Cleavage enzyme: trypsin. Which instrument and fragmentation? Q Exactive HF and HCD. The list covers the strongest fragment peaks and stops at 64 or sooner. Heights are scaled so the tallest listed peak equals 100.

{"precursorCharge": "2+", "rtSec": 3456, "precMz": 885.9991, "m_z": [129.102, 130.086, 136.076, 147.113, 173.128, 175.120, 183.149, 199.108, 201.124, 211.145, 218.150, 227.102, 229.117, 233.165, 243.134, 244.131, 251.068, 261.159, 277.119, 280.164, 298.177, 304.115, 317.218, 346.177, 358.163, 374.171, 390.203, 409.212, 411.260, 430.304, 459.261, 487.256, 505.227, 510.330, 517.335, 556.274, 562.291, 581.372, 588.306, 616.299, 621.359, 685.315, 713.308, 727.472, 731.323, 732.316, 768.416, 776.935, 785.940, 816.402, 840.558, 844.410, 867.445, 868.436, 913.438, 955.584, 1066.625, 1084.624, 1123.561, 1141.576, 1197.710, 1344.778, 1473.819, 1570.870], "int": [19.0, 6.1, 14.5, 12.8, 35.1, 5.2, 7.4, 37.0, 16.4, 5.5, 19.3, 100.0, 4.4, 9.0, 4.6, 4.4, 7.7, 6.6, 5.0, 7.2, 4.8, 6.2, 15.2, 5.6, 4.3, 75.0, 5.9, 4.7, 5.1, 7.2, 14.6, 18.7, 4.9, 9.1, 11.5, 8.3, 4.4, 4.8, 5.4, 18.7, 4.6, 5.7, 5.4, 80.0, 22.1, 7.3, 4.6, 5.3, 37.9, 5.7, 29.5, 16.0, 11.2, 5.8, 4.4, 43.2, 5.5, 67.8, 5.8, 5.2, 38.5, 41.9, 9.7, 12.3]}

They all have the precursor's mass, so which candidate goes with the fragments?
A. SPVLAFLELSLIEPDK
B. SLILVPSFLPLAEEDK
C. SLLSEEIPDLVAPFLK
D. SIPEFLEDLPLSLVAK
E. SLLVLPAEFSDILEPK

D (SIPEFLEDLPLSLVAK). b and y ions matched in the spectrum: 1 for A, 4 for B, 5 for C, 17 for D and 4 for E.

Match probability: 0.99
Ions assigned: 147.113 y1 | 218.150 y2 | 317.218 y3 | 430.304 y4 | 517.335 y5 | 727.472 y7 | 840.558 y8 | 955.584 y9 | 1084.624 y10 | 1197.710 y11 | 1344.778 y12 | 1473.819 y13 | 1570.870 y14 | 785.940 y14++ | 201.124 b2 | 298.177 b3 | 1141.576 b10 | 129.102 y1-H2O | 130.086 y1-NH3 | 776.935 y14-H2O++ | 280.164 b3-H2O | 409.212 b4-H2O | 556.274 b5-H2O | 913.438 b8-H2O | 1123.561 b10-H2O | 173.128 a2 | 183.149 IP-CO internal | 199.108 PE-CO internal | 211.145 IP internal | 227.102 PE internal | 229.117 DL internal | 233.165 FL-CO internal | 243.134 LE internal | 261.159 FL internal | 277.119 EF internal | 358.163 LED internal | 374.171 PEF internal | 390.203 EFL internal | 411.260 LPLS internal | 487.256 IPEF internal | 505.227 FLED internal | 510.330 PLSLV internal | 616.299 PEFLE internal | 731.323 PEFLED internal